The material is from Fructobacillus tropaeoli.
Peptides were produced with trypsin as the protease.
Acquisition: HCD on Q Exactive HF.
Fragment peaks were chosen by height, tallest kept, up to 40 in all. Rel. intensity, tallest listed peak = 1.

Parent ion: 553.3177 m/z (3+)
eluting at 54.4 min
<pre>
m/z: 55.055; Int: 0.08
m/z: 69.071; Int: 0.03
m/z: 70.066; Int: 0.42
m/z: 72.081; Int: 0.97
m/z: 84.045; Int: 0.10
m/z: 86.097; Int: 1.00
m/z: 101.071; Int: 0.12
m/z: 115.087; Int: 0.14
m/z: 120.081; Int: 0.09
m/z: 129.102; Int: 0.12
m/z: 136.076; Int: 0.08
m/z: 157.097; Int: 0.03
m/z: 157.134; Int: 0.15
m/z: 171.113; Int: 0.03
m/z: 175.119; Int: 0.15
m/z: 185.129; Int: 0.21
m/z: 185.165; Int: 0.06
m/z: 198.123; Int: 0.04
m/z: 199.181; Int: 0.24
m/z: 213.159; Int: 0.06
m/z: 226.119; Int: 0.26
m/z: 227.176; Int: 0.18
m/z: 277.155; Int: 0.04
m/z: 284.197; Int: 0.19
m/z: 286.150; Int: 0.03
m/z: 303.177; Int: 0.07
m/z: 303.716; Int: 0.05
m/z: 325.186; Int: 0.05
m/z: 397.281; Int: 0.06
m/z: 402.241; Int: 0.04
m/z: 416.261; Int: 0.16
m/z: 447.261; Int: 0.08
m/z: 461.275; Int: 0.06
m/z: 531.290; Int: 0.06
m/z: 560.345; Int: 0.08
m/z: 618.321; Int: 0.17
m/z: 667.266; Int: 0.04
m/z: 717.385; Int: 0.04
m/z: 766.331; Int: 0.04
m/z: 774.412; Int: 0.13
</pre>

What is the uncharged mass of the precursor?
1656.931 Da, found by subtracting 1.00728 from the m/z and multiplying the difference by 3.

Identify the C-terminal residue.
Residue: arginine (R).

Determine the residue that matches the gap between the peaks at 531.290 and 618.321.
The match is serine (S): gap 87.031, residue mass 87.032.

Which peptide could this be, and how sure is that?
#1 IAVLYPQVGVSDIQR (good, 90%)

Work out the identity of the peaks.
[(70.07, "immonium P"), (72.08, "immonium V"), (84.05, "immonium Q-NH3"), (86.10, "immonium L/I"), (101.07, "immonium Q"), (129.10, "internal VG-CO"), (136.08, "immonium Y"), (157.10, "internal VG"), (157.13, "a2"), (171.11, "internal AV"), (175.12, "y1"), (185.13, "b2"), (185.17, "internal VL-CO"), (198.12, "internal PQ-CO"), (213.16, "internal VL"), (226.12, "internal PQ"), (277.16, "internal LY"), (284.20, "b3"), (286.15, "y2-NH3"), (303.18, "y2"), (325.19, "internal PQV"), (397.28, "b4"), (416.26, "y3"), (447.26, "internal AVLY"), (531.29, "y4"), (560.35, "b5"), (618.32, "y5"), (717.39, "y6"), (774.41, "y7")]

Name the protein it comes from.
Threonine synthase (FTRO_0021030, A0A3F3GZS2), residues 161 to 175 (not unique: other genes encoding it, 1).

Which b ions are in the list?
b2, b3, b4 and b5.

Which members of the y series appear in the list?
y1, y2, y3, y4, y5, y6 and y7.

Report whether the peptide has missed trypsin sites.
None present.